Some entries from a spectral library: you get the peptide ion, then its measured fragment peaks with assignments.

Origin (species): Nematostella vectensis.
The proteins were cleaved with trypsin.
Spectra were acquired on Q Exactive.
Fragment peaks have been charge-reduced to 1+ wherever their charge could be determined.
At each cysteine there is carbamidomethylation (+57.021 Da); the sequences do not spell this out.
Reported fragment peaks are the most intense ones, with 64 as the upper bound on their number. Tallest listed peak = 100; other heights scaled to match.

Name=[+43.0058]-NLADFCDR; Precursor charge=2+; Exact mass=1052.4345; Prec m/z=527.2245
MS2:
* 73.352 ... 9%
* 74.061 ... 4%
* 84.045 ... 13%
* 84.081 ... 7%
* 86.097 ... 100% = Imm-L/I
* 87.056 ... 17% = Imm-N
* 88.040 ... 5% = Imm-D
* 101.071 ... 9%
* 102.055 ... 7%
* 104.053 ... 15%
* 106.050 ... 4%
* 110.072 ... 34%
* 115.050 ... 30%
* 120.081 ... 41% = Imm-F
* 129.102 ... 13%
* 130.061 ... 7% = a1
* 133.043 ... 5% = Imm-C(cam)
* 136.076 ... 18%
* 147.113 ... 5%
* 155.081 ... 16%
* 157.134 ... 15%
* 158.056 ... 74% = b1
* 159.092 ... 15%
* 169.134 ... 25%
* 173.129 ... 11%
* 175.119 ... 22% = y1
* 183.113 ... 7%
* 185.128 ... 8%
* 185.165 ... 4%
* 187.108 ... 5%
* 197.128 ... 14%
* 200.139 ... 10%
* 201.123 ... 7%
* 207.112 ... 4%
* 225.099 ... 7%
* 226.084 ... 6%
* 226.118 ... 22%
* 226.153 ... 4%
* 228.135 ... 5%
* 233.165 ... 17%
* 243.109 ... 10%
* 243.146 ... 8% = a2
* 254.148 ... 17%
* 263.139 ... 5%
* 271.140 ... 24% = b2
* 287.118 ... 6%
* 297.156 ... 9%
* 298.118 ... 7%
* 315.145 ... 32%
* 325.152 ... 4% = b3-17
* 416.262 ... 6%
* 428.230 ... 7%
* 450.176 ... 6% = y3
* 553.321 ... 18%
* 596.351 ... 24%
* 597.246 ... 23% = y4
* 637.306 ... 9%
* 712.272 ... 30% = y5
* 723.426 ... 11%
* 783.308 ... 25% = y6
* 792.471 ... 16%
* 838.451 ... 17%
* 896.393 ... 5% = y7
* 951.537 ... 9%
Chance of being right: 0.90

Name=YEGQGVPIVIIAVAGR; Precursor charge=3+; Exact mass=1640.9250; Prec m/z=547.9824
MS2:
* 116.071 ... 3%
* 120.081 ... 34%
* 129.102 ... 27% = int(GV-28)
* 136.076 ... 27% = Imm-Y
* 143.118 ... 4% = int(AV-28)
* 157.097 ... 8% = int(GV)
* 157.134 ... 8% = int(IA-28)
* 158.093 ... 8% = y1-17
* 159.093 ... 2%
* 171.113 ... 3% = int(AV)
* 175.119 ... 14% = y1
* 183.149 ... 13% = int(PI-28)
* 185.129 ... 8% = int(IA)
* 185.165 ... 4%
* 186.087 ... 3% = int(GQ)
* 199.180 ... 7% = int(II-28)
* 201.123 ... 4%
* 211.144 ... 15% = int(PI)
* 215.114 ... 3% = y2-17
* 217.135 ... 4%
* 227.176 ... 7% = int(II)
* 232.140 ... 9% = y2
* 233.165 ... 4%
* 252.808 ... 2%
* 261.157 ... 4%
* 265.118 ... 13% = a2
* 286.151 ... 7% = y3-17
* 293.113 ... 9% = b2
* 297.121 ... 2%
* 303.178 ... 15% = y3
* 303.648 ... 3%
* 304.165 ... 2%
* 310.213 ... 9% = int(VPI)
* 355.234 ... 3% = int(IAVA)
* 361.187 ... 3%
* 402.246 ... 52% = y4
* 423.295 ... 3% = int(PIVI)
* 425.215 ... 3%
* 453.215 ... 5%
* 467.313 ... 9%
* 468.317 ... 36%
* 473.283 ... 100% = y5
* 518.256 ... 2%
* 535.216 ... 4% = b5
* 586.367 ... 80% = y6
* 586.456 ... 3%
* 589.262 ... 3%
* 606.282 ... 3%
* 616.270 ... 10% = b6-18
* 621.268 ... 10%
* 634.284 ... 29% = b6
* 699.451 ... 49% = y7
* 731.337 ... 13% = b7
* 734.356 ... 3%
* 791.366 ... 8%
* 798.519 ... 27% = y8
* 816.416 ... 3%
* 844.418 ... 29% = b8
* 868.428 ... 2%
* 938.435 ... 3%
* 939.458 ... 3%
* 943.488 ... 25% = b9
* 1008.656 ... 6% = y10
* 1056.575 ... 8% = b10
Chance of being right: 0.99

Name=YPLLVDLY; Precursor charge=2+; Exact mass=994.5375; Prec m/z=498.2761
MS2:
* 70.066 ... 11% = Imm-P
* 71.086 ... 18%
* 72.082 ... 11% = Imm-V
* 84.045 ... 1%
* 85.102 ... 15%
* 86.097 ... 91% = Imm-L/I
* 88.040 ... 4% = Imm-D
* 91.055 ... 1%
* 99.117 ... 5%
* 101.060 ... 6%
* 104.053 ... 1%
* 111.044 ... 11%
* 113.133 ... 4%
* 119.049 ... 5%
* 120.081 ... 10%
* 123.045 ... 6%
* 129.055 ... 19%
* 129.102 ... 4%
* 130.086 ... 4%
* 136.076 ... 96% = Imm-Y
* 147.044 ... 5%
* 147.065 ... 6%
* 147.112 ... 2%
* 159.093 ... 1%
* 165.055 ... 69%
* 182.081 ... 100% = y1
* 183.112 ... 3%
* 183.149 ... 8% = int(PL-28)
* 199.180 ... 1%
* 201.124 ... 10% = int(DL-28)
* 211.144 ... 21% = int(PL)
* 215.102 ... 2% = int(VD)
* 228.170 ... 1%
* 229.118 ... 5% = int(DL)
* 233.129 ... 6% = a2
* 233.164 ... 1%
* 261.123 ... 8% = b2
* 277.153 ... 1% = y2-18
* 295.165 ... 4% = y2
* 297.240 ... 1%
* 324.228 ... 26% = int(PLL)
* 328.185 ... 5% = int(LVD)
* 374.208 ... 12% = b3
* 393.249 ... 4%
* 395.299 ... 4%
* 396.249 ... 1%
* 423.298 ... 7% = int(PLLV)
* 439.253 ... 2%
* 441.267 ... 1%
* 442.270 ... 5%
* 459.295 ... 6% = a4
* 471.224 ... 1%
* 480.288 ... 1%
* 487.293 ... 12% = b4
* 492.317 ... 5%
* 520.310 ... 1%
* 538.323 ... 14% = int(PLLVD)
* 552.342 ... 2%
* 558.369 ... 3% = a5
* 586.361 ... 3% = b5
* 654.421 ... 1%
* 701.387 ... 22% = b6
* 715.409 ... 1%
* 786.469 ... 3%
Chance of being right: 0.98